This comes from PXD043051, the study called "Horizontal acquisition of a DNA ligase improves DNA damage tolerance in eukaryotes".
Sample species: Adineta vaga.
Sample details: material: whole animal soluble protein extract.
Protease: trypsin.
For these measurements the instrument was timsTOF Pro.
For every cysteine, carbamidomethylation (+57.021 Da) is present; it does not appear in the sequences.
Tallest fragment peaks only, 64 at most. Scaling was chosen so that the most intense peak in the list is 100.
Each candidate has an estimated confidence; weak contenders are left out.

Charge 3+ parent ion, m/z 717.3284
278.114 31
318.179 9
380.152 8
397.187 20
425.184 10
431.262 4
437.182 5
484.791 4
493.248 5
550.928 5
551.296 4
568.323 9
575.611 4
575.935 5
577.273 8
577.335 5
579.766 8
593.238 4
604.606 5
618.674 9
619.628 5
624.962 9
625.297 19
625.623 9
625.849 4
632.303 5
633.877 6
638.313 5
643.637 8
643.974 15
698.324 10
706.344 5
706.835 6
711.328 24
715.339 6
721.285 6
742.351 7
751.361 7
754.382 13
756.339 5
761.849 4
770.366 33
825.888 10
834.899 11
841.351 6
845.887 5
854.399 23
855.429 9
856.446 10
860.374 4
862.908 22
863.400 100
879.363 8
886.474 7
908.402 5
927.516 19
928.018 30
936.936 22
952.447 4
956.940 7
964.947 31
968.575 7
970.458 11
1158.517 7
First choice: GYGFGQ[Ammonia-loss]GAGTLGMDTGEHLGNK (confidence 0.60)
Neutral mass: 2148.963 Da
Identified fragments: {"y3": 318.179, "y4": 431.262, "y5": 568.323, "y7": 754.382, "y8": 855.429, "y9": 970.458, "y11": 1158.517, "y11++": 579.766, "y14++": 715.339, "y17++": 834.899, "y18++": 863.400, "y19++": 936.936, "y19+++": 624.962, "y21+++": 698.324, "b3": 278.114, "b4": 425.184, "b6": 593.238, "b8": 721.285, "b10": 879.363, "y5-NH3": 551.296, "y9-H2O": 952.447, "y14-H2O++": 706.344, "y14-NH3++": 706.835, "y15-NH3++": 742.351, "y16-H2O++": 770.366, "y17-H2O++": 825.888, "y18-H2O++": 854.399, "y20-NH3++": 956.940, "b19-NH3++": 908.402, "a4": 397.187, "precursor-H2O+++": 711.328, "y19+++ M+1": 625.297}